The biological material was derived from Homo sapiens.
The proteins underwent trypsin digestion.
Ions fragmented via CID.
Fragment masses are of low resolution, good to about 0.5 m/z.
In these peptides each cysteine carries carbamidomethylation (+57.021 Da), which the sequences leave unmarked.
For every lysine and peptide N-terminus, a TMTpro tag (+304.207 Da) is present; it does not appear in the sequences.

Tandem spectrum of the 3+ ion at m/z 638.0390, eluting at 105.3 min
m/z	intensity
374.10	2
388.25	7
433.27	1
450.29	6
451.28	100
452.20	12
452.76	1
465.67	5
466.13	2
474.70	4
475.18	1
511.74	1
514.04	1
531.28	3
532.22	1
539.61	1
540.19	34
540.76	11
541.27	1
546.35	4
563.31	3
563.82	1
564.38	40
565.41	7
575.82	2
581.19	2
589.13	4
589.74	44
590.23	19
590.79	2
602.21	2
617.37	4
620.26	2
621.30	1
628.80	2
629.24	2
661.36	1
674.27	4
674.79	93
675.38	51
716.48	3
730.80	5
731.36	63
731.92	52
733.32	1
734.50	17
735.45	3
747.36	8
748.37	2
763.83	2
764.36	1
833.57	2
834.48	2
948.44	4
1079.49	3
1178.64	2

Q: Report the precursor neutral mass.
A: By the relation M = (m/z − 1.00728) × 3, M is 1911.095 Da.

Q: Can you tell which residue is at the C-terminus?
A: Lysine (K).

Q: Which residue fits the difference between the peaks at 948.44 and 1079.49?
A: The interval measures 131.05 and matches methionine (M), residue mass 131.04.

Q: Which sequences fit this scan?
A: EEAISNMVVALK (0.99)

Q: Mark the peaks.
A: 451.28 y1, 452.20 y1 13C, 465.67 b6-H2O^2, 474.70 b6^2, 540.76 b7^2, 546.35 y2-H2O, 563.31 b2, 564.38 y2, 565.41 y2 13C, 589.74 b8^2, 617.37 y3-H2O, 674.79 b10^2, 675.38 y10^2, 716.48 y4-H2O, 731.36 b11^2, 734.50 y4, 735.45 y4 13C, 747.36 b4, 748.37 b4 13C, 948.44 b6, 1079.49 b7

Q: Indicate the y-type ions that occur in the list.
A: y1, y2, y4 and y10.

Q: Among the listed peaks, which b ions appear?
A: b2, b4, b6, b7, b8, b10 and b11.